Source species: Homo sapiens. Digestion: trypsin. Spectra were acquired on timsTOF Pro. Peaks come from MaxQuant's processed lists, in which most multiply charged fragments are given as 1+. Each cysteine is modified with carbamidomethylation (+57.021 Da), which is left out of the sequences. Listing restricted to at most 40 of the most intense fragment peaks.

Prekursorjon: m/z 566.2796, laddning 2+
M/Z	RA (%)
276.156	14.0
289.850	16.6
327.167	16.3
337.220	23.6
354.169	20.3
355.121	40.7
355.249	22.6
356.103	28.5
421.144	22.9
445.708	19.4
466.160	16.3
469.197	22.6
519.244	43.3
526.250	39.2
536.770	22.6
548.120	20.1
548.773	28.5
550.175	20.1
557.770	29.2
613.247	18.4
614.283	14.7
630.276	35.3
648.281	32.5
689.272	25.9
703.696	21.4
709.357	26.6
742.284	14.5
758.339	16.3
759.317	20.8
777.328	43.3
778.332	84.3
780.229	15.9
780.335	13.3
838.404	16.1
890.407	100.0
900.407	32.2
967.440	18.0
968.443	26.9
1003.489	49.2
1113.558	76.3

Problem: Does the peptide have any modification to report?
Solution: The answer is no.

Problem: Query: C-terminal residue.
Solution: Residue: lysine (K).

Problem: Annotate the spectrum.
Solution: {"y7": 890.407, "y8": 1003.489, "y6": 777.328, "y4": 519.244, "y5-H2O": 630.276, "y5": 648.281, "p-NH3++": 557.770, "b6-H2O": 709.357, "b3-H2O": 337.220, "y6-H2O": 759.317, "y7++": 445.708, "b8-H2O": 967.440, "b7-H2O": 838.404, "y2": 276.156}

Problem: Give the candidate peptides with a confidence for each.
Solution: QLLEENEEK (near certain)

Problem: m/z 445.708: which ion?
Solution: At m/z 445.708: y7++, corresponding to the last 7 residues (LEENEEK), charge 2+.

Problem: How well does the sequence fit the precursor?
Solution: The calculated m/z comes out at 566.2800, for an error of -0.8 ppm.

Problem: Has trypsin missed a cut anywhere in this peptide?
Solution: No site was missed.